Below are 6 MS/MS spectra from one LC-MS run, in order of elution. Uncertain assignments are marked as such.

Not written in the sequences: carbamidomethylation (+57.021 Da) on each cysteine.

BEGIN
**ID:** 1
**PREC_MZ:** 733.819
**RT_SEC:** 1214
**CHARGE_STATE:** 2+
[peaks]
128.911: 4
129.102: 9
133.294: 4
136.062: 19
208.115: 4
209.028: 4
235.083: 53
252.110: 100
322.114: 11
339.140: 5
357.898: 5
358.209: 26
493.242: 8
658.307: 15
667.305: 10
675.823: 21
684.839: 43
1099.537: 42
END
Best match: NHSSGTVSATS(ph)PNK (very low, 25%) / NHSSGTVS(ph)ATSPNK (very low, 10%) / NHSS(ph)GTVSATSPNK (very low, 10%) / NHSSGT(ph)VSATSPNK (very low, 5%)
The peaks do not settle the modification site.
Peaks accounted for (top candidate):
m/z 358.209: y3
m/z 252.110: b2
m/z 339.140: b3
m/z 129.102: y1-H2O
m/z 235.083: b2-NH3
m/z 322.114: b3-NH3
m/z 684.839: precursor-H3PO4^2+

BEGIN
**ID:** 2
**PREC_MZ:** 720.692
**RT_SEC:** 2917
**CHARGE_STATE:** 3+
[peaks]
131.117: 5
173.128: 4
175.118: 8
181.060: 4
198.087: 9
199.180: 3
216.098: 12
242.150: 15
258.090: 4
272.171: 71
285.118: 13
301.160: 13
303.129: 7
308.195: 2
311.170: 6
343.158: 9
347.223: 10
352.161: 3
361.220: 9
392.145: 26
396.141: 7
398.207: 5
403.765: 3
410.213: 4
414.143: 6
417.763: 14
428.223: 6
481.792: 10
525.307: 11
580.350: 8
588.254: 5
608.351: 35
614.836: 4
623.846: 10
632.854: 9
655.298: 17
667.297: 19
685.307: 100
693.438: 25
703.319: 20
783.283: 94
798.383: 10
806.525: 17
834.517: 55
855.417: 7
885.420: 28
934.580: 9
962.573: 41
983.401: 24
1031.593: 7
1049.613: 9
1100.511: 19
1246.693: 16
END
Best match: GSRPPLILQSQSLPCSS(ph)PR (high, 90%) / GSRPPLILQSQSLPCS(ph)SPR (very low, 10%)
The peaks do not settle the modification site.
Source protein: Nipped-B-like protein (NIPBL, Q6KC79) | Position in protein: 290-308 | Order not shown by the fragments: G1-R3, P4-L6, P14-S17
Peaks accounted for (top candidate):
m/z 175.118: y1
m/z 272.171: y2
m/z 783.283: y6
m/z 392.145: y6^2+
m/z 983.401: y8
m/z 301.160: b3
m/z 608.351: b6
m/z 361.220: b7^2+
m/z 834.517: b8
m/z 417.763: b8^2+
m/z 962.573: b9
m/z 481.792: b9^2+
m/z 1049.613: b10
m/z 525.307: b10^2+
m/z 632.854: b12^2+
m/z 428.223: y4-H3PO4
m/z 588.254: y5-H3PO4
m/z 685.307: y6-H3PO4
m/z 343.158: y6-H3PO4^2+
m/z 798.383: y7-H3PO4
m/z 885.420: y8-H3PO4
m/z 1100.511: y10-H3PO4
m/z 1031.593: b10-H2O
m/z 1246.693: b12-H2O
m/z 623.846: b12-H2O^2+
m/z 806.525: a8
m/z 934.580: a9
m/z 198.087: internal QS-H2O
m/z 216.098: internal QS
m/z 242.150: internal LQ
m/z 258.090: internal PC
m/z 285.118: internal SQS-H2O
m/z 303.129: internal SQS
m/z 308.195: internal PPL

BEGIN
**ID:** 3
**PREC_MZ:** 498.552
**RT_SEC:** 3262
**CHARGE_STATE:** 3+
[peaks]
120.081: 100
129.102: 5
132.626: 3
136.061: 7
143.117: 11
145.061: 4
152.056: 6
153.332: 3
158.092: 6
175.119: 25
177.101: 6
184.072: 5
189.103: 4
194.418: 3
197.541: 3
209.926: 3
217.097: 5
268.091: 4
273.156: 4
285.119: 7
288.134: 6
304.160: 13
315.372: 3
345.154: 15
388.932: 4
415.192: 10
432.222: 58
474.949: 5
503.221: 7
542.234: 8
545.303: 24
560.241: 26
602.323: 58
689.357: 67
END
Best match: S(ph)QSFAGFSGLQER (moderate, 70%) / SQS(ph)FAGFSGLQER (very low, 30%)
The peaks do not settle the modification site.
Source protein: Rho family-interacting cell polarization regulator 2 (RIPOR2, Q9Y4F9) | Position in protein: 19-31
Peaks accounted for (top candidate):
m/z 175.119: y1
m/z 304.160: y2
m/z 432.222: y3
m/z 545.303: y4
m/z 273.156: y4^2+
m/z 602.323: y5
m/z 689.357: y6
m/z 158.092: y1-NH3
m/z 415.192: y3-NH3
m/z 285.119: b3-H3PO4
m/z 503.221: b5-H3PO4
m/z 560.241: b6-H3PO4
m/z 145.061: internal SG
m/z 120.081: immonium F

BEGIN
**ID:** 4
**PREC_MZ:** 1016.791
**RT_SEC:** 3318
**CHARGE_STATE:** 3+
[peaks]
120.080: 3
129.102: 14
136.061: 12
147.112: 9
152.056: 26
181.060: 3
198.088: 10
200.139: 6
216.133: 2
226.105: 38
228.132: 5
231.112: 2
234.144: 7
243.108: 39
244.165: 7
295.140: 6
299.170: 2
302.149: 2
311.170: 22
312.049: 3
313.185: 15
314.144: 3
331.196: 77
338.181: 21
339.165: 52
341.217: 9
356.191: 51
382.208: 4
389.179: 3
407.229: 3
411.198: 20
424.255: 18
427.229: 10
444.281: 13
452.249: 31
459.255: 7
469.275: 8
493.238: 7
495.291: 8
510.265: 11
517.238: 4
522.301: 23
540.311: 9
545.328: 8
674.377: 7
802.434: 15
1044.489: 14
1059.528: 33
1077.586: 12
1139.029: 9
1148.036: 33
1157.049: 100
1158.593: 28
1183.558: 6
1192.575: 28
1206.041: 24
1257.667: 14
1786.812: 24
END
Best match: QNLLAPQNAVS(ph)S(ph)EETNDFKQETLPSK (very low, 35%) / QNLLAPQNAVS(ph)SEET(ph)NDFKQETLPSK (very low, 30%) / QNLLAPQNAVSS(ph)EET(ph)NDFKQETLPSK (very low, 25%)
The peaks do not settle the modification site.
Source protein: Osteopontin (SPP1, P10451) | Position in protein: 52-77
Peaks accounted for (top candidate):
m/z 147.112: y1
m/z 234.144: y2
m/z 331.196: y3
m/z 444.281: y4
m/z 545.328: y5
m/z 802.434: y7
m/z 1077.586: y9
m/z 243.108: b2
m/z 356.191: b3
m/z 469.275: b4
m/z 540.311: b5
m/z 129.102: y1-H2O
m/z 216.133: y2-H2O
m/z 313.185: y3-H2O
m/z 1206.041: y21-H3PO4^2+
m/z 338.181: b3-H2O
m/z 339.165: b3-NH3
m/z 452.249: b4-NH3
m/z 522.301: b5-H2O
m/z 200.139: internal NL-CO
m/z 228.132: internal NL
m/z 314.144: internal QNA
m/z 341.217: internal NLL
m/z 411.198: internal APQN
m/z 510.265: internal PQNAV
m/z 120.080: immonium F

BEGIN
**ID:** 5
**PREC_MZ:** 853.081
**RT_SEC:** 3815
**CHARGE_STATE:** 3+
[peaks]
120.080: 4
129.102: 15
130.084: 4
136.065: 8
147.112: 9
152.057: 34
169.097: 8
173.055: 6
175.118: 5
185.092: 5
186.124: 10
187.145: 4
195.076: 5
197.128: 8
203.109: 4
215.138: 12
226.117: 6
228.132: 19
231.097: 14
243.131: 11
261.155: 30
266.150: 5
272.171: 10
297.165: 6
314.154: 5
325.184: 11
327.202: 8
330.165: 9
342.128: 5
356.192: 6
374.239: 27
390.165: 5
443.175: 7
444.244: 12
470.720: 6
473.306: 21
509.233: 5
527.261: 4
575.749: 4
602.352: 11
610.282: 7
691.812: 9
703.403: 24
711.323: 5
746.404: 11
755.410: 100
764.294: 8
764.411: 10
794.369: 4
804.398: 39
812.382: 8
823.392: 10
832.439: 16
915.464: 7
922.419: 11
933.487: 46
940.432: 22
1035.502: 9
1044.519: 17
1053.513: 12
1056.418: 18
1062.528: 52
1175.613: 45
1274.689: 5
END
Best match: LTQTSS(ph)TEQLNVLETETEVLNK (low, 40%) / LTQTS(ph)STEQLNVLETETEVLNK (very low, 35%) / LTQTSST(ph)EQLNVLETETEVLNK (very low, 20%)
The peaks do not settle the modification site.
Source protein: WD repeat-containing protein 44 (WDR44, Q5JSH3) | Position in protein: 157-178
Peaks accounted for (top candidate):
m/z 147.112: y1
m/z 261.155: y2
m/z 374.239: y3
m/z 473.306: y4
m/z 602.352: y5
m/z 703.403: y6
m/z 832.439: y7
m/z 933.487: y8
m/z 1062.528: y9
m/z 1175.613: y10
m/z 1274.689: y11
m/z 215.138: b2
m/z 444.244: b4
m/z 1056.418: b9
m/z 129.102: y1-H2O
m/z 130.084: y1-NH3
m/z 1044.519: y9-H2O
m/z 197.128: b2-H2O
m/z 325.184: b3-H2O
m/z 187.145: a2
m/z 228.132: internal LN
m/z 231.097: internal TE
m/z 243.131: internal LE
m/z 327.202: internal LNV
m/z 330.165: internal TEV
m/z 356.192: internal QLN

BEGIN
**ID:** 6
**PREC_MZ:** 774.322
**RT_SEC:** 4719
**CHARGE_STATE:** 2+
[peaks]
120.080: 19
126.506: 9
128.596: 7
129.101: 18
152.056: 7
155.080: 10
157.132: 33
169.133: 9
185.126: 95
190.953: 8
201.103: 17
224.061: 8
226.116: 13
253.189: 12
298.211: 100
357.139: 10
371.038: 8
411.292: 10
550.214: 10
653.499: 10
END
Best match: ALLLQGPSQSS(ph)S(ph)EA (very low, 10%) / ALLLQGPS(ph)QSSS(ph)EA (very low, 10%) / ALLLQGPSQS(ph)SS(ph)EA (very low, 10%) / ALLLQGPS(ph)QSS(ph)SEA (very low, 10%)
The peaks do not settle the modification site.
Peaks accounted for (top candidate):
m/z 185.126: b2
m/z 298.211: b3
m/z 411.292: b4
m/z 157.132: a2
m/z 155.080: internal GP

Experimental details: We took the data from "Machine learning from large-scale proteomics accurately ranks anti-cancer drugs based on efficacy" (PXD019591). Sample origin: Homo sapiens. Proteomic and phosphoproteomic profiling of a panel of AML, esophageal and hepatocellular carcinoma cell lines, each grown in three independent cultures, to train a machine learning model that ranks anti-cancer drugs by efficacy. Runs are basal profiles without drug treatment. Urea lysis, trypsin digestion, Oasis HLB desalting, TiO2 phosphopeptide enrichment; LC-MS/MS on Dionex UltiMate 3000 with Q Exactive Plus, 60 min gradient, data-dependent HCD acquisition. Recorded for this sample: material: cancer cell line. The protease here was trypsin. The instrument was Q Exactive Plus.